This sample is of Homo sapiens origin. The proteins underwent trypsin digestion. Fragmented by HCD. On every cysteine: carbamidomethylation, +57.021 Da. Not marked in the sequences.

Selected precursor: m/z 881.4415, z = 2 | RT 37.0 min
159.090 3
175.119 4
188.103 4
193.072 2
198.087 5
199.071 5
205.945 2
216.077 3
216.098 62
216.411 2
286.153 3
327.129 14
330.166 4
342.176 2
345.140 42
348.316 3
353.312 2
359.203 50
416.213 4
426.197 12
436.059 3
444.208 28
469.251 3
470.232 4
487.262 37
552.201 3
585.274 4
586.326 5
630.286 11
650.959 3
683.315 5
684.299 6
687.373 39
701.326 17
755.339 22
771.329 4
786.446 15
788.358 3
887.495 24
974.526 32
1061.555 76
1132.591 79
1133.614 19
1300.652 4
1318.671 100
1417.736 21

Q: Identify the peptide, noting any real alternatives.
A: NTEVWASSTVTVQPSR (high)

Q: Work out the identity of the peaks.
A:
* 1318.671 = y12
* 1132.591 = y11
* 1061.555 = y10
* 216.098 = b2
* 359.203 = y3
* 345.140 = b3
* 687.373 = y6
* 487.262 = y4
* 974.526 = y9
* 444.208 = b4
* 887.495 = y8
* 1417.736 = y13
* 701.326 = b6
* 786.446 = y7
* 327.129 = b3-H2O
* 426.197 = b4-H2O
* 630.286 = b5
* 684.299 = b6-NH3
* 586.326 = y5
* 198.087 = b2-H2O
* 199.071 = b2-NH3
* 683.315 = b6-H2O
* 1300.652 = y12-H2O
* 188.103 = a2
* 416.213 = a4
* 175.119 = y1
* 470.232 = y4-NH3
* 771.329 = b7-NH3
* 330.166 = internal TEV
* 788.358 = b7
* 286.153 = internal VW
* 469.251 = y4-H2O
* 159.090 = Imm-W
* 342.176 = y3-NH3